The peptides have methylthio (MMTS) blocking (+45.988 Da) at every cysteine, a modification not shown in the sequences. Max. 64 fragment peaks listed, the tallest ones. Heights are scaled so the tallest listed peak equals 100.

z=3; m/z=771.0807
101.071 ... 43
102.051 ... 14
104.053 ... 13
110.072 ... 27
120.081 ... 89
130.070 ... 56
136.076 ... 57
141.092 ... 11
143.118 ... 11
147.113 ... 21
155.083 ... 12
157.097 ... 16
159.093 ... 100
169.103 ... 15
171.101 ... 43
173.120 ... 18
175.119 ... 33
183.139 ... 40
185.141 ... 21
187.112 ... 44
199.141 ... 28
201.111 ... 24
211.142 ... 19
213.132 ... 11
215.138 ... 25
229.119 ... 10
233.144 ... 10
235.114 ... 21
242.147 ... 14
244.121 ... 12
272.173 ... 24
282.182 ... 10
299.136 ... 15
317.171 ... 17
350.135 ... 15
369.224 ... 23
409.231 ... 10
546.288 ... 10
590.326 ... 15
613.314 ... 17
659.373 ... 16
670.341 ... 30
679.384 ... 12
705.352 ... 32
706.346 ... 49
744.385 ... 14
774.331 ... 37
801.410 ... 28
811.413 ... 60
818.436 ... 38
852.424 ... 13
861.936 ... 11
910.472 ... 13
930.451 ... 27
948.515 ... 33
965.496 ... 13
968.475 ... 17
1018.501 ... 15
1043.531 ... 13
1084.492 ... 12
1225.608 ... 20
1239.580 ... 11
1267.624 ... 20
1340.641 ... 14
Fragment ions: 147.113 y(1) +K, 590.326 y(5), 705.352 y(6) +D, 818.436 y(7) +L, 948.515 y(16)++, 910.472 b(8), 1267.624 b(11) +LED, 801.410 y(7)-NH3, 299.136 b(3)-H2O, 101.071 imm. Q, 110.072 imm. H, 120.081 imm. F
Putative peptide: STQVPHFLLEDLLLDEGTRK
Confidence: high, 90%
Molecular formula: C103H167N27O33; Precursor mass error: -0.7 ppm; Share of listed intensity explained: 24%; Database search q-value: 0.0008; Protein: ATP-dependent RNA helicase DHX29 (DHX29, A0A8V0YU49); Residues: 604-623; Order not fixed by the main ion series: S1-V4, P5-L8, L9-D11, E16-R19

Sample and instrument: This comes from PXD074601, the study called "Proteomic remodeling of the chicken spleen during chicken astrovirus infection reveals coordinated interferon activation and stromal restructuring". The analysed material came from Gallus gallus. Experimental condition: strain: specific-pathogen-free White Leghorn; material: spleen; time: 4 days post-infection. Digestion enzyme: trypsin. The data come from Q Exactive.